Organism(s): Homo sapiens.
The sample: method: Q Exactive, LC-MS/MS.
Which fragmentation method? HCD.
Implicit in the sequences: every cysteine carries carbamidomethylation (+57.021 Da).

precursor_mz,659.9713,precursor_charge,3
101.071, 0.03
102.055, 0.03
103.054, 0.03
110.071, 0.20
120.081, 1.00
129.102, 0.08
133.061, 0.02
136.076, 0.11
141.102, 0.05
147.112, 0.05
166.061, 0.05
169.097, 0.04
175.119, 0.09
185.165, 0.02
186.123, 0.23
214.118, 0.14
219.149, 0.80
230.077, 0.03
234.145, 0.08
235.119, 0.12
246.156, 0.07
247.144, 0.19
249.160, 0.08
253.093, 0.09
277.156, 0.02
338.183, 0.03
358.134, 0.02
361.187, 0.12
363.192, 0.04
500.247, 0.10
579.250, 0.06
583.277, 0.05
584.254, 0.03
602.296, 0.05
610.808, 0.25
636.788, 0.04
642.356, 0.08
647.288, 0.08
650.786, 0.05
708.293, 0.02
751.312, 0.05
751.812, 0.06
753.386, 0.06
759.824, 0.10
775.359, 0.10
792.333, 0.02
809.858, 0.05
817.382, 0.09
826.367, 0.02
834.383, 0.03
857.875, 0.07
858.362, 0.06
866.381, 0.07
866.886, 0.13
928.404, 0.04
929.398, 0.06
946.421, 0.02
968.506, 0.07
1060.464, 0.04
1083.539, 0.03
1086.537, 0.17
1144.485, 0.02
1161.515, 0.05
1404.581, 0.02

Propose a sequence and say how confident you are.
FVNVNDQTNEGIM(+15.99)HESK
Reliability: 0.99

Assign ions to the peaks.
immonium F (120.081), a2+ (219.149), internal VN-CO (186.123), immonium H (110.071), b2+ (247.144), internal VN (214.118), y15++ iso1 (866.886), b3+ (361.187), y13++ (759.824), y4+ (500.247), b7+ (817.382), y2+ (234.145), y5+ (647.288), y1-H2O+ (129.102), y15++ (866.381), y15-NH3++ (857.875), y13-NH3++ iso1 (751.812), y8-NH3+ (929.398), y7-CH4SO+ (753.386), y1+ (147.112), b10+ (1161.515), y13-NH3++ (751.312), y11-NH3++ (636.788), y9+ (1060.464), y8-H2O+ (928.404), y3+ (363.192), immonium Q (101.071), immonium E (102.055), y15-CH4SO++ (834.383), internal ND (230.077), y8+ (946.421), b10-NH3+ (1144.485), y12+ (1404.581), internal NDQ (358.134)

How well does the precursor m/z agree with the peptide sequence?
By calculation the m/z is 659.9705, which means an error of +1.1 ppm.

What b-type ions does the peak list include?
b2, b3, b7 and b10.

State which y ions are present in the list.
y1, y2, y3, y4, y5, y8, y9, y12, y13 and y15.

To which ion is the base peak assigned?
The ion observed at m/z 120.081 is immonium F. It represents the immonium ion of phenylalanine.